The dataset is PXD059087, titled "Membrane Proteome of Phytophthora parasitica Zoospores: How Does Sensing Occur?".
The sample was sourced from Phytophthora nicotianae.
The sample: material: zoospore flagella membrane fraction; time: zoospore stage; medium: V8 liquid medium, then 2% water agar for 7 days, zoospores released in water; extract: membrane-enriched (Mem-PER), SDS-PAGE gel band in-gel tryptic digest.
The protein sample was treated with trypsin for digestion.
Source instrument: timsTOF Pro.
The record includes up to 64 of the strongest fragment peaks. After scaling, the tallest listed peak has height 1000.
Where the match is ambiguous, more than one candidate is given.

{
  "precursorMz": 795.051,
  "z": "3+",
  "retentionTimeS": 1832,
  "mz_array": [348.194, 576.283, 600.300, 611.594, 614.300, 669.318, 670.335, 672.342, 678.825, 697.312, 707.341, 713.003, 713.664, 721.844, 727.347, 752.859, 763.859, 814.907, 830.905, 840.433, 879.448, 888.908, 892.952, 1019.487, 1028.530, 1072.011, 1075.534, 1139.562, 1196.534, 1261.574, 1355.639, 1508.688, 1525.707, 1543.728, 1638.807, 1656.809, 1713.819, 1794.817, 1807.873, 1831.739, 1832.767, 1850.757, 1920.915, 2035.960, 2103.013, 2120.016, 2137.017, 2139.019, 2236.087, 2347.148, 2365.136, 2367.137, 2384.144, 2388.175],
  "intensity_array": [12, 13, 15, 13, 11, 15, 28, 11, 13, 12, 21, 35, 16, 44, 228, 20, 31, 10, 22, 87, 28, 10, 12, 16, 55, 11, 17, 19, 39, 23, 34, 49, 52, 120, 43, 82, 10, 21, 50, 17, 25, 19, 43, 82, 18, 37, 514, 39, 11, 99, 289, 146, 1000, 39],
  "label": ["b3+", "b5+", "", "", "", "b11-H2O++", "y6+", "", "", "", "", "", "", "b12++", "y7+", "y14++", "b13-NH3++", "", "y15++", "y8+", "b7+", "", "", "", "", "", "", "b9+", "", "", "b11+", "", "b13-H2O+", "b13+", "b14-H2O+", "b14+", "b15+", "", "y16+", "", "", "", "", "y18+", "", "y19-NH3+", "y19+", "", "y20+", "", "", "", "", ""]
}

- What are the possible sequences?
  {"FVTNNFRPYSESTIGASFMSK": "secure, 99%"}

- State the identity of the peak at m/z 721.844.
  m/z 721.844 corresponds to b12++, i.e. the first 12 residues (FVTNNFRPYSES), charge 2+.

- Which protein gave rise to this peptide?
  Uncharacterized protein (L915_04619, W2JG02), residues 76 to 96 (shared; other genes: 2).

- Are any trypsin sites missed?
  No, none.